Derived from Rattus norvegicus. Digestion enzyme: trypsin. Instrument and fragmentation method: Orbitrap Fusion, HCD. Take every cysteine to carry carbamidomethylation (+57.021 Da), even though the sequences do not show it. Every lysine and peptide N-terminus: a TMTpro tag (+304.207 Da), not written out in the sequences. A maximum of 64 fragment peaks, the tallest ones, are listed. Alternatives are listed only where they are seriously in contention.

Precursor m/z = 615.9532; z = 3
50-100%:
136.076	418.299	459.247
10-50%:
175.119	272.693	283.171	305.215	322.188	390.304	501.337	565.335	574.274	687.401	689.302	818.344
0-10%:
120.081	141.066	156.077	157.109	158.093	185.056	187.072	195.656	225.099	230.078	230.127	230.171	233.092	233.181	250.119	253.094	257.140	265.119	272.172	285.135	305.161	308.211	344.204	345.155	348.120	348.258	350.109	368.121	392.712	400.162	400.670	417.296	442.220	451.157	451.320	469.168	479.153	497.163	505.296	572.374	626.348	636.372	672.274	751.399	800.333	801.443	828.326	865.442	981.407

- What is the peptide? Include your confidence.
  LM[+15.9949]ADNYEDDHFR (99%)

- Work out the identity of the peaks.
  m/z 120.081: Imm-F
m/z 136.076: Imm-Y
m/z 157.109: y1-H2O
m/z 158.093: y1-NH3
m/z 175.119: y1
m/z 187.072: int(AD)
m/z 225.099: int(DH-CO)
m/z 230.078: int(DN)
m/z 230.127: y3++
m/z 253.094: int(DH)
m/z 257.140: int(HF-CO)
m/z 285.135: int(HF)
m/z 305.161: y2-NH3
m/z 305.215: whole tag
m/z 322.188: y2
m/z 345.155: y5++
m/z 368.121: int(DDH)
m/z 390.304: a1
m/z 400.162: int(DHF)
m/z 400.670: y6-H2O++
m/z 418.299: b1
m/z 442.220: y3-NH3
m/z 459.247: y3
m/z 497.163: int(EDDH)
m/z 501.337: b2-CH4SO
m/z 565.335: b2
m/z 572.374: b3-CH4SO
m/z 574.274: y4
m/z 636.372: b3
m/z 672.274: y5-NH3
m/z 687.401: b4-CH4SO
m/z 689.302: y5
m/z 751.399: b4
m/z 800.333: y6-H2O
m/z 801.443: b5-CH4SO
m/z 818.344: y6
m/z 865.442: b5
m/z 981.407: y7

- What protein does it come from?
  ELKS/Rab6-interacting/CAST family member 1 (Erc1, Q811U3), residues 914 to 925.

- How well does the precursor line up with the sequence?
  Calculated m/z: 615.9514; error: +2.9 ppm.

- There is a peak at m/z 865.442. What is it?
  The signal at m/z 865.442 is annotated b5: the first 5 residues (LMADN), charge 1+.